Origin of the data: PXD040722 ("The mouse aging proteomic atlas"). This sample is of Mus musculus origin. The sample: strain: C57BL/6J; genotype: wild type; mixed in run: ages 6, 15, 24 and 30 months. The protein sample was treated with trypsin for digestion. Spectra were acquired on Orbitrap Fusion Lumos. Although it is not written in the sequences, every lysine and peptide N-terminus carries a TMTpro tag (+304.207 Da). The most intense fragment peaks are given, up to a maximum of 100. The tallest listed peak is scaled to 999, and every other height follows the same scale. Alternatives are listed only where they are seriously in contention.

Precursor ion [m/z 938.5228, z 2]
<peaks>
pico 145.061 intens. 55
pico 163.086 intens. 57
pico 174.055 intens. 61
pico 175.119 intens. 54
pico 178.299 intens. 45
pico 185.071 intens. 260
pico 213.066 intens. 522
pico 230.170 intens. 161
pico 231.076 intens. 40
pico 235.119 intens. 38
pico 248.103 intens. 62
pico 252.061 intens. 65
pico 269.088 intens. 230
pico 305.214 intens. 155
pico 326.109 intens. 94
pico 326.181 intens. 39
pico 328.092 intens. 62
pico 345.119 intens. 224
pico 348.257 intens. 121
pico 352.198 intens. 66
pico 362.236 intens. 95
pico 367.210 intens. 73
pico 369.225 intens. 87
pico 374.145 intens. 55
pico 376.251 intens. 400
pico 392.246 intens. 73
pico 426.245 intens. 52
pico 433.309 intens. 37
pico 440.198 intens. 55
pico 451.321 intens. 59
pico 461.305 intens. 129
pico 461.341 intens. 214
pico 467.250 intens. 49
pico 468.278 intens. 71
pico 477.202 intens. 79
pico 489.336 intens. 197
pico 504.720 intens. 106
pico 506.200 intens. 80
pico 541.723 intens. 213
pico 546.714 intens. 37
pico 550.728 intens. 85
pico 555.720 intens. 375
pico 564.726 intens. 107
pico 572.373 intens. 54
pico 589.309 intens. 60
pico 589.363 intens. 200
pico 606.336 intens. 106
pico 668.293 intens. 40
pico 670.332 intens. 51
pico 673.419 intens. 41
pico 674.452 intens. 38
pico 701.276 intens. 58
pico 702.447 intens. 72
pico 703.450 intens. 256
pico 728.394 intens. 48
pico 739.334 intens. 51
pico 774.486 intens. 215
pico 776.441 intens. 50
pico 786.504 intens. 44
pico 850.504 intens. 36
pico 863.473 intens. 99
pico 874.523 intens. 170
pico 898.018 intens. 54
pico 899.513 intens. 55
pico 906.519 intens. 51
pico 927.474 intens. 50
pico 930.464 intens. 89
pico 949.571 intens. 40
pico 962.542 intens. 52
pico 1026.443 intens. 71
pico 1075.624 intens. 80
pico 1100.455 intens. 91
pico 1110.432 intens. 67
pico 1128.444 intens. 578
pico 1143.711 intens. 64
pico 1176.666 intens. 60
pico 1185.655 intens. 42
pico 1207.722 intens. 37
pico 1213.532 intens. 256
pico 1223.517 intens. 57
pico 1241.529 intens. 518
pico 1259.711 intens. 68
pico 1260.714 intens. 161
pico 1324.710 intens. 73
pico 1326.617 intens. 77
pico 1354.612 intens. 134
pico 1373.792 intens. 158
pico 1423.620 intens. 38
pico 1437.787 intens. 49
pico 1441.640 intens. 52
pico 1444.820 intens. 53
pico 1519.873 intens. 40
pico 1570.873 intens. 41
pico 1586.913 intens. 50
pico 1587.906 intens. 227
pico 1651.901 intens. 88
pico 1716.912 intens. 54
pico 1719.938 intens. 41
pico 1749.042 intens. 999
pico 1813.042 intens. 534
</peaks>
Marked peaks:
y1: 175.119
y3: 369.225
y4: 426.245
y6: 670.332
y9: 927.474
b1: 376.251
b2: 489.336
b5: 850.504
b6: 949.571
y3-17: 352.198
y6-64: 606.336
y8-64: 776.441
y9-64: 863.473
y10-64: 962.542
y12-64: 1176.666
b3-64: 572.373
b4-64: 673.419
b5-64: 786.504
b8-18: 1075.624
a1: 348.257
a2: 461.341
precursor-64(2+): 906.519
cleaved tag: 305.214
Match: AIM(+15.99)TLVSGIPM(+15.99)GPPR
Probability correct: 90%
Runners-up: -
PTMs: oxidation on M3 and oxidation on M11
Chemical formula: C76[13C]7H143N19[15N]2O23S2
Matched intensity: 18%
Backbone bonds with an ion: 8 of 14
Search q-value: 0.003
Observed mass: 1875.031 Da
Order not fixed by the main ion series: M3-L5, S7-I9, P10-M11